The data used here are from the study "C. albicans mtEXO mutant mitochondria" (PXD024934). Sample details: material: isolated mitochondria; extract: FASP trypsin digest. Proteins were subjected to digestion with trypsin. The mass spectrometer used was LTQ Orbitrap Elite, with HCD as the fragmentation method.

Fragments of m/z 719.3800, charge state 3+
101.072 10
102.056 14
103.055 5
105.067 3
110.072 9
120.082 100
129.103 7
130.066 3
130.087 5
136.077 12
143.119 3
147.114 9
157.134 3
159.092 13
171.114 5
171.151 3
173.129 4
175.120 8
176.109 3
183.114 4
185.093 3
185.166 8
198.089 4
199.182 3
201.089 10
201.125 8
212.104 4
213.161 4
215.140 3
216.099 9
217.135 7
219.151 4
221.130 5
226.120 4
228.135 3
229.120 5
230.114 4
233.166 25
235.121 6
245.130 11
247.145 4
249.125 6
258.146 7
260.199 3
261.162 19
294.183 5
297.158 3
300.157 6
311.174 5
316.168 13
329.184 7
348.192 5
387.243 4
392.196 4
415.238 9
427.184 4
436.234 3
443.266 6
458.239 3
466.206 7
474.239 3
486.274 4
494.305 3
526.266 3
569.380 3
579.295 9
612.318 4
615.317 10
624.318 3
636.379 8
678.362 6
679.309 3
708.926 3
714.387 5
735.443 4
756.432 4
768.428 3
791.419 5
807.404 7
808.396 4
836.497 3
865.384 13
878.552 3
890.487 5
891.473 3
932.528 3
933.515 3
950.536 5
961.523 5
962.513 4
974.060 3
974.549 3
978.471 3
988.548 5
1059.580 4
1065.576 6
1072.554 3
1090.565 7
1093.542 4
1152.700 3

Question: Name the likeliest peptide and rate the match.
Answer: AAHDAIVEASGALNTVAASLFK
Match confidence: 90%
Other possibilities: none

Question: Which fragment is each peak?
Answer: 102.056 [imm E] | 110.072 [imm H] | 120.082 [imm F] | 129.103 [y1-18] | 130.087 [y1-17] | 147.114 [y1] | 198.089 [b4^2] | 212.104 [int AAS-18] | 216.099 [int ASG] | 230.114 [int AAS] | 294.183 [y2] | 300.157 [int DAI] | 311.174 [int LNT-18] | 329.184 [int LNT] | 348.192 [int SLF] | 466.206 [b5] | 474.239 [b10-18^2] | 494.305 [y4] | 579.295 [b6] | 636.379 [y6] | 678.362 [b7] | 735.443 [y7] | 807.404 [b8] | 836.497 [y8] | 932.528 [y9-18] | 933.515 [y9-17] | 950.536 [y9] | 1093.542 [b12]